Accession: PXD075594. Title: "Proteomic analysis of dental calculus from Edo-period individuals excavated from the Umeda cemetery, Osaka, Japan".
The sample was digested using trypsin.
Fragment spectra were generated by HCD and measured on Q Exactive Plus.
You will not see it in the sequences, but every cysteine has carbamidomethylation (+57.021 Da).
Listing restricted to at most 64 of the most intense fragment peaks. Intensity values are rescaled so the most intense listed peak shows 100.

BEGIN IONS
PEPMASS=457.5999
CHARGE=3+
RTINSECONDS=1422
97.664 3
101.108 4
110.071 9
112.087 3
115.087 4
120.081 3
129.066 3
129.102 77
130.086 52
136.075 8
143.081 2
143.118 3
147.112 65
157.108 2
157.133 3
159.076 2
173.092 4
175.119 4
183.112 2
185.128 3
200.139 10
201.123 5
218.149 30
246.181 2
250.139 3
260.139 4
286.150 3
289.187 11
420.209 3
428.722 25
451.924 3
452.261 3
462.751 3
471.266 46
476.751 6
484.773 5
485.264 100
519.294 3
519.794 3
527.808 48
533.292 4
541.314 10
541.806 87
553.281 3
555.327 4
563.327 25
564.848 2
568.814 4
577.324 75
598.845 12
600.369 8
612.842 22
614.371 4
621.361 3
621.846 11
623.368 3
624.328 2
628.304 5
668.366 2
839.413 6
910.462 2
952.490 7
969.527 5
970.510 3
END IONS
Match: REGRAASAGLIAAK (99%)
Mods: none; Elemental formula: C57H103N21O18; Calculated mass: 1369.7790 Da; Precursor mass error: -0.8 ppm; Bond coverage: 7 of 13; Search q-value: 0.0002; Precursor neutral mass: 1369.778 Da; Order not fixed by the main ion series: R1-E2, G3-R4, A5-G9
Peak labels:
y1	147.112
y2	218.149
y3	289.187
b2	286.150
b4^2	250.139
b9^2	428.722
b10	969.527
b10^2	485.264
b11^2	541.806
b12^2	577.324
b13^2	612.842
y1-H2O	129.102
y1-NH3	130.086
y2-H2O	200.139
y2-NH3	201.123
y13-H2O^2	598.845
b5-NH3	553.281
b9-NH3	839.413
b9-NH3^2	420.209
b10-NH3	952.490
b10-NH3^2	476.751
b11-NH3^2	533.292
b12-NH3^2	568.814
prec-NH3^3	451.924
int(AA-CO)	115.087
int(AG)	129.066
int(AA)	143.081
int(IA-CO)	157.133
int(AS)	159.076
int(IA)	185.128
imm. K	101.108
imm. R-NH3	112.087
prec-NH3^3 M+1	452.261